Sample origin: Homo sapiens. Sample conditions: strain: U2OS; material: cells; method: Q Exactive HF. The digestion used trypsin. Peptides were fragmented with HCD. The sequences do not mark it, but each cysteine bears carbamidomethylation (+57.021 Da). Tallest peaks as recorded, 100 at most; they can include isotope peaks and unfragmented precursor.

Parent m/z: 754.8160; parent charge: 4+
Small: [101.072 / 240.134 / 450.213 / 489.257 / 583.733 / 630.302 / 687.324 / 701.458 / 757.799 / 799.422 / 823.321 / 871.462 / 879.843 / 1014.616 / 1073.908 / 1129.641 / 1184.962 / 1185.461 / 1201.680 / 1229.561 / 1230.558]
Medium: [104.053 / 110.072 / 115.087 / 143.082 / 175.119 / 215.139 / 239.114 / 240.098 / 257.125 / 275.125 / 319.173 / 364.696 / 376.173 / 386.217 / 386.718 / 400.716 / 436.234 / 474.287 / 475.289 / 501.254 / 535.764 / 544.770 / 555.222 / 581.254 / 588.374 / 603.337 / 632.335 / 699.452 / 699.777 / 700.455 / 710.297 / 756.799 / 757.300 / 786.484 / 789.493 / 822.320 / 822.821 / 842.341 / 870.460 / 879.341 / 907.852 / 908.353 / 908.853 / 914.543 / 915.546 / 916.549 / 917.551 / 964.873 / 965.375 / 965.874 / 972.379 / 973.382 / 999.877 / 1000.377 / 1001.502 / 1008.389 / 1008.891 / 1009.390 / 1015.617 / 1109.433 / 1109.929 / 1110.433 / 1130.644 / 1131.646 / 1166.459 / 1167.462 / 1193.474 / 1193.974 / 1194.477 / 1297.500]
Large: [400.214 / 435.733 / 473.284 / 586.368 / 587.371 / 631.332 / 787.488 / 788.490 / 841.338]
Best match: AALTHHPAAMSNGNMNTMGHMMEMMGSR
Match confidence: 90%
Formula: C119H194N40O38S7
Calculated monoisotopic mass: 3015.2523 Da
Intensity explained: 66%
Protein's organism: Homo sapiens
Observed mass: 3015.235 Da
Labelled peaks: 104.053 immonium M, 110.072 immonium H, 115.087 a2, 143.082 b2, 175.119 y1, 215.139 int. LT, 239.114 int. TH, 240.134 int. PAA, 275.125 int. HH, 319.173 y3, 364.696 b7^2, 376.173 int. THH, 400.214 b8^2, 400.716 b8^2 isotope, 435.733 b9^2, 436.234 b9^2 isotope, 450.213 y4, 489.257 int. LTHH, 501.254 b10^2, 535.764 b11-H2O^2, 544.770 b11^2, 555.222 y9^2, 581.254 y5, 583.733 y10^2, 603.337 a6, 630.302 b13^2, 631.332 b6, 632.335 b6 isotope, 687.324 b14^2, 699.777 y12^2, 710.297 y6, 756.799 y13^2, 757.300 y13^2 isotope, 757.799 y13^2 2nd isotope, 799.422 b8, 822.320 y14^2, 822.821 y14^2 isotope, 823.321 y14^2 2nd isotope, 841.338 y7, 842.341 y7 isotope, 870.460 b9, 871.462 b9 isotope, 879.341 y15^2, 879.843 y15^2 isotope, 907.852 y16^2, 908.353 y16^2 isotope, 908.853 y16^2 2nd isotope, 964.873 y17^2, 965.375 y17^2 isotope, 965.874 y17^2 2nd isotope, 972.379 y8, 973.382 y8 isotope, 999.877 y18-NH3^2, 1000.377 y18-NH3^2 isotope, 1001.502 b10, 1008.389 y18^2, 1008.891 y18^2 isotope, 1009.390 y18^2 2nd isotope, 1073.908 y19^2, 1109.433 y9, 1110.433 y9 isotope, 1166.459 y10, 1167.462 y10 isotope, 1184.962 y22-NH3^2, 1185.461 y22-NH3^2 isotope, 1193.474 y22^2, 1193.974 y22^2 isotope, 1194.477 y22^2 2nd isotope, 1297.500 y11